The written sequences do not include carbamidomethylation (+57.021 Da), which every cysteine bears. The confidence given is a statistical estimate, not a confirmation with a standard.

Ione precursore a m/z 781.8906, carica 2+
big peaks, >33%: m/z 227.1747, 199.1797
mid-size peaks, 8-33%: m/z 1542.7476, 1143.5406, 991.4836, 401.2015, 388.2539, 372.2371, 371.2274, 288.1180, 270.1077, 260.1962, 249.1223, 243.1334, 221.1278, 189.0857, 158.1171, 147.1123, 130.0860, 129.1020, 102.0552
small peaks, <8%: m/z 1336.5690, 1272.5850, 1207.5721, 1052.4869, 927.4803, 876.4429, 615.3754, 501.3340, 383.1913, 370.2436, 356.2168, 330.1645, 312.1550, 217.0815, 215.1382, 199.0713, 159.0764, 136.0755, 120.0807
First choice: LIESEDNM(+15.99)NIQLK
ID confidence: 99%
Modified residues: oxidation on M8; Molecular formula: C65H111N17O25S; Calculated monoisotopic mass: 1561.7658 Da; Precursor mass error: +0.6 ppm; Explained intensity: 67%; Bonds covered: 8 of 12; From protein: Small nuclear ribonucleoprotein Sm D3 (DASC09_018830, A0AAV5QK91); Residues whose order the peaks leave open: S4-E5, D6-M8
Ion assignments:
mz,ion
102.0552,Imm-E
129.1020,y(1)-H2O
130.0860,y(1)-NH3
147.1123,y(1)
189.0857,int(ES-CO)
199.0713,int(ES-H2O)
199.1797,a(2)
215.1382,int(IE-CO)
217.0815,int(ES)
227.1747,b(2)
243.1334,int(IE)
260.1962,y(2)
312.1550,int(IES-H2O)
330.1645,int(IES)
356.2168,b(3)
370.2436,y(3)-H2O
371.2274,y(3)-NH3
388.2539,y(3)
501.3340,y(4)
615.3754,y(5)
927.4803,y(8)-CH4SO
991.4836,y(8)

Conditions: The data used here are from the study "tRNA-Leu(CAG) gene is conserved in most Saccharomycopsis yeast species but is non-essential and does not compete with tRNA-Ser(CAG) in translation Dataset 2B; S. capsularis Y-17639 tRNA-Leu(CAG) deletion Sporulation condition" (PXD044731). Sample organism: Saccharomycopsis capsularis. The enzyme used for digestion was trypsin. Which instrument? Q Exactive. Charge deconvolution was applied to those fragments whose charge was readable.